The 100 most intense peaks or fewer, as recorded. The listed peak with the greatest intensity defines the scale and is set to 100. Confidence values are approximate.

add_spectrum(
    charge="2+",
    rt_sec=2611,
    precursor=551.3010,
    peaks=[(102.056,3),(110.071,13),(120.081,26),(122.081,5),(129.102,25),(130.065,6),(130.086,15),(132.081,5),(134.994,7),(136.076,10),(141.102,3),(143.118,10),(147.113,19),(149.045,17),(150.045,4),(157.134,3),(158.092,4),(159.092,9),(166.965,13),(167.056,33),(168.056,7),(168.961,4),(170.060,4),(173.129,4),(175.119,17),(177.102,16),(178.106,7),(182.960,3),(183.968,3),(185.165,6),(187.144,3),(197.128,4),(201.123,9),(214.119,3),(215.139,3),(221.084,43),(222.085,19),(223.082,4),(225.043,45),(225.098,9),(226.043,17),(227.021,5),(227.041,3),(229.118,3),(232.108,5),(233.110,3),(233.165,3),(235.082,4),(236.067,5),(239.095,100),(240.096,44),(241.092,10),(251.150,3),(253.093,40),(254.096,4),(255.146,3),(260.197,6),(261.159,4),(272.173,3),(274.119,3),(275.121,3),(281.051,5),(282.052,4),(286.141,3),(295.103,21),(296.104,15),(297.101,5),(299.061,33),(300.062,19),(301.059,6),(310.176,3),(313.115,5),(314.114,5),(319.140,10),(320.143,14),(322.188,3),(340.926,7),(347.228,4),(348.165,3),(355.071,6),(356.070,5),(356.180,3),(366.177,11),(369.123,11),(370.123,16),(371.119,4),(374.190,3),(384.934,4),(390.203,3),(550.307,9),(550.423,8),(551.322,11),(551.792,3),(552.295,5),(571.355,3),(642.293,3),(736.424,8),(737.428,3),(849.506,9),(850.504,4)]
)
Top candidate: DHLFELSLK
Match probability: 99%
Modified residues: none
Calculated mass: 1100.5866 Da
Error: +0.8 ppm
Neutral mass: 1100.587 Da
Order taken from the database: D1-H2, F4-E5
Peak identities: 147.113 y1, 260.197 y2, 347.228 y3, 736.424 y6, 849.506 y7, 253.093 b2, 366.177 b3, 642.293 b5, 129.102 y1-H2O, 130.086 y1-NH3, 235.082 b2-H2O, 348.165 b3-H2O, 225.098 a2, 390.203 int(LFE), 102.056 imm(E), 110.071 imm(H), 120.081 imm(F), 254.096 b2 iso1, 737.428 y6 iso1, 850.504 y7 iso1

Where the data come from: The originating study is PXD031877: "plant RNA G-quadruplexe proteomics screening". The specimen is from Arabidopsis thaliana. Biotin-RNA bound to streptavidin beads, pull-down from 7-day-old seedling lysate, elution by boiling in SDS loading buffer, SDS-PAGE, LC-MS/MS (Q Exactive HF-X), spectral counting. Experimental condition: material: 7-day-old seedling lysate. The peptides come from proteins digested with trypsin. The measurements were made on Q Exactive HF-X.